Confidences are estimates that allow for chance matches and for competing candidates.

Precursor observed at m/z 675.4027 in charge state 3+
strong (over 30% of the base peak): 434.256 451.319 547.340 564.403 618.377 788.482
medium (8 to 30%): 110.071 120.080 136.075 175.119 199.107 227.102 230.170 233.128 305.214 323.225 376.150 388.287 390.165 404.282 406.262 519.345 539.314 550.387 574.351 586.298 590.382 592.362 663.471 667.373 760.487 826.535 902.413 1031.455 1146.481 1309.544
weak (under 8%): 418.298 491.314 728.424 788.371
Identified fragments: 451.319 y(1) +K[TMTpro], 564.403 y(2) +I, 663.471 y(3) +V, 826.535 y(4) +Y, 404.282 b(1) +[TMTpro]-V, 491.314 b(2) +S, 592.362 b(3) +T, 788.482 b(5) +PV, 574.351 b(3)-H2O, 760.487 a(5), 199.107 TP internal, 227.102 PE internal, 390.165 PEY internal, 136.075 Y immonium, 305.214 tag ion
Matches: {"[TMTpro]-VSTPVPSPEYVIK[TMTpro]": "confident"}
PTMs: a TMTpro tag on the N-terminus and a TMTpro tag on K13
Formula: C82[13C]14H156N16[15N]4O26
Precursor error: +0.6 ppm
Bond coverage: 8 of 12
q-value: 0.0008
From protein: SUN domain-containing ossification factor (Suco, Q8C341)
Organism: Mus musculus
Neutral mass: 2023.186 Da
Order taken from the database: P4-V5, P6-E9

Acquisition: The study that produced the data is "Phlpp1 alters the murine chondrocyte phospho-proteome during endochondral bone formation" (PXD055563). The sample is from Mus musculus. Enzyme used for proteolysis: trypsin. The measurements were made on Orbitrap Fusion Lumos.